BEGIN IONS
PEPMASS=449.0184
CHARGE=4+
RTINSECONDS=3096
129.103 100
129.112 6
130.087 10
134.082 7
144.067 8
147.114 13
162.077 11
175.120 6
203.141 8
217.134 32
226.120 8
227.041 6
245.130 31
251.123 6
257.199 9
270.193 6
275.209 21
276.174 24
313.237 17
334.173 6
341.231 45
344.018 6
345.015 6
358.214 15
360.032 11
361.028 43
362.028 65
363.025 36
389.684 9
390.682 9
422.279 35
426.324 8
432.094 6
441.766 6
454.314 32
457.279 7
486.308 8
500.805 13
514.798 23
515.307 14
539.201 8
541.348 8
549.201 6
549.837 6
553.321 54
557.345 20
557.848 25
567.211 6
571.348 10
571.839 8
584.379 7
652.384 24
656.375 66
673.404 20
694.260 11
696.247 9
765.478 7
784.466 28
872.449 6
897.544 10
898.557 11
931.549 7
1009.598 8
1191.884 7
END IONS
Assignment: RLALSDKPFLVMFKK - 99%
Elemental formula: C85H141N21O19S; Theoretical neutral mass: 1792.0433 Da; Error: +0.6 ppm; Share of listed intensity explained: 51%; Cleavages seen: 12 of 14; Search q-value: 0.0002
Explained peaks:
m/z 147.114: y1
m/z 275.209: y2
m/z 422.279: y3
m/z 553.321: y4
m/z 652.384: y5
m/z 765.478: y6
m/z 1009.598: y8
m/z 270.193: b2
m/z 341.231: b3
m/z 454.314: b4
m/z 541.348: b5
m/z 656.375: b6
m/z 784.466: b7
m/z 514.798: b9++
m/z 571.348: b10++
m/z 129.103: y1-H2O
m/z 130.087: y1-NH3
m/z 257.199: y2-H2O
m/z 129.112: a1
m/z 313.237: a3
m/z 426.324: a4
m/z 358.214: int PFL
m/z 457.279: int PFLV
m/z 486.308: int KPFL

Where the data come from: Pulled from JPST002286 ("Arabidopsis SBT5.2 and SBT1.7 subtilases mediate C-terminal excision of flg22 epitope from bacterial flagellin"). Sample details: organism: Arabidopsis thaliana; strain: Columbia; material: submerged culture medium; genotype: wild type; medium: B5 liquid medium with 1% sucrose; extract: Lys-C/trypsin digest. The proteins had been digested by trypsin. Fragmentation by HCD; spectra measured on Q Exactive.